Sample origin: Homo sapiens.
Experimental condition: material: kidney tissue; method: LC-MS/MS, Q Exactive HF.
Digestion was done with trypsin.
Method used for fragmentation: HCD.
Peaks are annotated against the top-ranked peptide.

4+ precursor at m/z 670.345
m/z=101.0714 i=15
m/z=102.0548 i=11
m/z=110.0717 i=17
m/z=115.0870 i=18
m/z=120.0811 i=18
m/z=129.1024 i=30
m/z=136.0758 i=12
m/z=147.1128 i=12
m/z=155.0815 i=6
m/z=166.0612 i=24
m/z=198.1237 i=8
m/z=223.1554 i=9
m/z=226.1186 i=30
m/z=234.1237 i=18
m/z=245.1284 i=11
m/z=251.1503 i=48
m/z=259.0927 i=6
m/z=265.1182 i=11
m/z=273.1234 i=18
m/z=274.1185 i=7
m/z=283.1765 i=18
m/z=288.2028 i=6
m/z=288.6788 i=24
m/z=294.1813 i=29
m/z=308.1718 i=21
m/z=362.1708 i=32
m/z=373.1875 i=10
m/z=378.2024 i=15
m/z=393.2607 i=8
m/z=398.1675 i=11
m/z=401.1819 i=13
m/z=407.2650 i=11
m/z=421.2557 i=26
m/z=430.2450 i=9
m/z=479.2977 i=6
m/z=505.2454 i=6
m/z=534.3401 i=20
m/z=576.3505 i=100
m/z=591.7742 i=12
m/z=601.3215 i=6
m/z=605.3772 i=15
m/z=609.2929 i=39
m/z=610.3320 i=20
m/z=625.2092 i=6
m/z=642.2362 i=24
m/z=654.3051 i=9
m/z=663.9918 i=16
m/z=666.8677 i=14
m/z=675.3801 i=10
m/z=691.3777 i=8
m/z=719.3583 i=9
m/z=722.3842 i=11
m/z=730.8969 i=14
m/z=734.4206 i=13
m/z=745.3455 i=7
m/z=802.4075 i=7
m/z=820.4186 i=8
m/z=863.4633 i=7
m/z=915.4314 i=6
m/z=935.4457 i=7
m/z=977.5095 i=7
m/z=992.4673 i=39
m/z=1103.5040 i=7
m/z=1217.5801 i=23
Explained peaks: 147.1128 -> y1 +K; 294.1813 -> y2 +F; 479.2977 -> y4 +GK; 576.3505 -> y5 +P; 288.6788 -> y5^2; 691.3777 -> y6 +D; 820.4186 -> y7 +E; 935.4457 -> y8 +D; 992.4673 -> y9 +G; 1217.5801 -> y11 +PQ; 609.2929 -> y11^2; 251.1503 -> b2 +IH; 308.1718 -> b3 +G; 421.2557 -> b4 +I; 534.3401 -> b5 +I; 605.3772 -> b6 +A; 734.4206 -> b7 +E; 863.4633 -> b8 +E; 977.5095 -> b9 +N; 666.8677 -> b12^2 +KNL; 730.8969 -> b13^2 +Q; 129.1024 -> y1-18; 802.4075 -> y7-18; 1103.5040 -> y10-17; 601.3215 -> b11-18^2; 722.3842 -> b13-17^2; 223.1554 -> a2; 393.2607 -> a4; 155.0815 -> int PG; 198.1237 -> int QP-28; 226.1186 -> int QP; 259.0927 -> int EE; 283.1765 -> int PGK; 398.1675 -> int PQGD; 430.2450 -> int PGKF; 642.2362 -> int PQGDED; 101.0714 -> immonium Q; 102.0548 -> immonium E; 110.0717 -> immonium H; 120.0811 -> immonium F
Best candidate: IHGIIAEENKNLQPQGDEDPGKFK via the M+1 peak
Certainty: 0.90
Other possibilities: nothing close
Chemical formula: C117H185N33O39
Calculated mass: 2676.3507 Da
Backbone bonds with an ion: 18 of 23
Taxon: Homo sapiens
Measured neutral mass: 2677.351 Da (M+1 peak)
Order taken from the database: I1-H2, K10-L12, P14-Q15, G21-K22